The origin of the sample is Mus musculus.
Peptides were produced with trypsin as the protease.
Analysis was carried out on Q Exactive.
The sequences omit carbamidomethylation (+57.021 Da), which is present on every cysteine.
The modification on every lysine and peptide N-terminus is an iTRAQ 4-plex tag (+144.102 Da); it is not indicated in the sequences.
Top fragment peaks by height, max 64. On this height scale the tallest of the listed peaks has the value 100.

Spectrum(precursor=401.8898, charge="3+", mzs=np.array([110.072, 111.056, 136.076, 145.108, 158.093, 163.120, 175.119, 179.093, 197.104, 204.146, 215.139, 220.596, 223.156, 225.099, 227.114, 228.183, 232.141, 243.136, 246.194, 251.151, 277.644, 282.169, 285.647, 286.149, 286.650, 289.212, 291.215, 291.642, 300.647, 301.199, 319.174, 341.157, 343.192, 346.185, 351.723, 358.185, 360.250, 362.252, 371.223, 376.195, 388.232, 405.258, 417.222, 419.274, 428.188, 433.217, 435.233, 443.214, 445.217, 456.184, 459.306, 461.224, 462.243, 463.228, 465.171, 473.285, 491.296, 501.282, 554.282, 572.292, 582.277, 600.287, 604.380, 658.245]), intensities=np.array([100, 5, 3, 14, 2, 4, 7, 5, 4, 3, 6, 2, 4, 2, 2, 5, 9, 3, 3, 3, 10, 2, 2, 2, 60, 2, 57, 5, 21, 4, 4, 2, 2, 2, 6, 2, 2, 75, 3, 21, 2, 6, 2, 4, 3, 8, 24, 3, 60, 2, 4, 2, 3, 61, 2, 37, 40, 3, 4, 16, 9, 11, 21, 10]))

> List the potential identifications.
- SSGSHLEAK (0.99)

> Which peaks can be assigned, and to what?
110.07 H immonium, 145.11 tag ion, 197.10 int SH-CO, 204.15 a(1), 215.14 int LE-CO, 223.16 int HL-CO, 225.10 int SH, 232.14 b(1), 243.14 int LE, 251.15 int HL, 291.22 y(1), 291.64 b(5)-H2O(2+), 300.65 b(5)(2+), 319.17 b(2), 358.19 b(3)-H2O, 362.25 y(2), 371.22 y(5)(2+), 376.20 b(3), 435.23 a(4), 445.22 b(4)-H2O, 463.23 b(4), 473.29 y(3)-H2O, 491.30 y(3), 572.29 a(5), 582.28 b(5)-H2O, 600.29 b(5), 604.38 y(4)

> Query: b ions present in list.
b1, b2, b3, b4 and b5.

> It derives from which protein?
Voltage-gated monoatomic cation channel TMEM109 (Tmem109, Q3UBX0), residues 207 to 215.